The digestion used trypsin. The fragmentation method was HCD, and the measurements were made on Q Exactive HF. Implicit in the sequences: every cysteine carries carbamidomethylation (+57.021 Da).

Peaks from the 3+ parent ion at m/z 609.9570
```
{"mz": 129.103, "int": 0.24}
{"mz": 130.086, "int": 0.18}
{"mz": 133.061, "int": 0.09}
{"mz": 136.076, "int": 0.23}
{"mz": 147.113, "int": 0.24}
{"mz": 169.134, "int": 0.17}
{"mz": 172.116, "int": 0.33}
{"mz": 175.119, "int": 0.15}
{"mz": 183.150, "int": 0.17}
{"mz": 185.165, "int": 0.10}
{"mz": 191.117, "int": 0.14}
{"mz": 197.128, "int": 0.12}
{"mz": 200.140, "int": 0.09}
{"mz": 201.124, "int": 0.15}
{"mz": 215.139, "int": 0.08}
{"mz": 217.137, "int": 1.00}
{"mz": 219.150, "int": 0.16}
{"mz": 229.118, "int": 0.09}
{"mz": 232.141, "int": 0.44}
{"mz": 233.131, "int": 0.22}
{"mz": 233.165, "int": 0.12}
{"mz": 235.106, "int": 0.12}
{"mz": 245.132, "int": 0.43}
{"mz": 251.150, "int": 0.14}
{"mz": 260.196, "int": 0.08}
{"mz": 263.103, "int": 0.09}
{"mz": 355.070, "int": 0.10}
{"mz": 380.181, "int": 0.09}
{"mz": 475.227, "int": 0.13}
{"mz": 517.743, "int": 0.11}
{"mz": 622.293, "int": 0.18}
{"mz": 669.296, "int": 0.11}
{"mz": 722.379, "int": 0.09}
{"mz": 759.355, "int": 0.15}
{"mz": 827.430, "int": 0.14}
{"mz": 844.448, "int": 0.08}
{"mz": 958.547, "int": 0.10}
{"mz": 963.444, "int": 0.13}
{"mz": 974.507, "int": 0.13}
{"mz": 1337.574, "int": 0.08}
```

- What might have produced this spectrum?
  MIVFSTDAGFHFAGDGR (confidence 0.99)

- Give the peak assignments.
  y1 at 175.119 | a2 at 217.137 | y2 at 232.141 | FS internal at 235.106 | b2 at 245.132 | y7++ at 380.181 | y5 at 475.227 | y10++ at 517.743 | y6 at 622.293 | y13++ at 669.296 | y7 at 759.355 | y9 at 963.444 | y13 at 1337.574

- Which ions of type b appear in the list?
  b2.